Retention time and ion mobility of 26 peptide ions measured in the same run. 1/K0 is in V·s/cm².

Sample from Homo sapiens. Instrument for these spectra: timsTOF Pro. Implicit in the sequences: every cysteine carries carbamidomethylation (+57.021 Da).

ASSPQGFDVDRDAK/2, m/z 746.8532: 28.4 min, 1/K0 1.005
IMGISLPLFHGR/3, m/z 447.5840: 78.0 min, 1/K0 0.795
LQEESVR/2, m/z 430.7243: 16.5 min, 1/K0 0.788
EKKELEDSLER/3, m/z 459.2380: 35.1 min, 1/K0 0.760
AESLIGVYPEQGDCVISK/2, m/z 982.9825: 64.1 min, 1/K0 1.146
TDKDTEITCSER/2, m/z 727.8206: 17.4 min, 1/K0 0.973
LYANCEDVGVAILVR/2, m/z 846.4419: 70.9 min, 1/K0 1.081
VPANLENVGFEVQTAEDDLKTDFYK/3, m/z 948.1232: 90.9 min, 1/K0 1.046
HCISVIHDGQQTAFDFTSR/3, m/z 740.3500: 51.5 min, 1/K0 0.912
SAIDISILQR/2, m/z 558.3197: 63.8 min, 1/K0 0.877
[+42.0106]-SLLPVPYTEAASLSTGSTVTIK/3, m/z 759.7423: 99.6 min, 1/K0 1.065
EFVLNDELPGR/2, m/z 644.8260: 63.2 min, 1/K0 0.926
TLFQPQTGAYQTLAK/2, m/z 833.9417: 58.0 min, 1/K0 1.079
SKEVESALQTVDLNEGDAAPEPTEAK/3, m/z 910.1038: 55.7 min, 1/K0 0.999
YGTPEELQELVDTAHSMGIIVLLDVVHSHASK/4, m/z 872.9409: 107.7 min, 1/K0 1.072
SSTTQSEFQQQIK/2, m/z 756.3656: 32.7 min, 1/K0 0.999
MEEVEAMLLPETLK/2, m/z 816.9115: 81.2 min, 1/K0 1.066
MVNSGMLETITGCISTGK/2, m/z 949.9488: 74.2 min, 1/K0 1.138
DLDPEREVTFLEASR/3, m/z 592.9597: 69.2 min, 1/K0 0.857
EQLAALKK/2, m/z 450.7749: 18.3 min, 1/K0 0.802
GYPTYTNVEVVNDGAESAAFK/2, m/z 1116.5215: 63.6 min, 1/K0 1.222
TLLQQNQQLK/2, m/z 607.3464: 33.5 min, 1/K0 0.924
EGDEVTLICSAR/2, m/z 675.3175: 46.8 min, 1/K0 0.940
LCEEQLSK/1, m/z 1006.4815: 31.9 min, 1/K0 1.321
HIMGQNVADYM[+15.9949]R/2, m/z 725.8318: 31.5 min, 1/K0 0.979
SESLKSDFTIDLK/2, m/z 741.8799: 70.4 min, 1/K0 1.043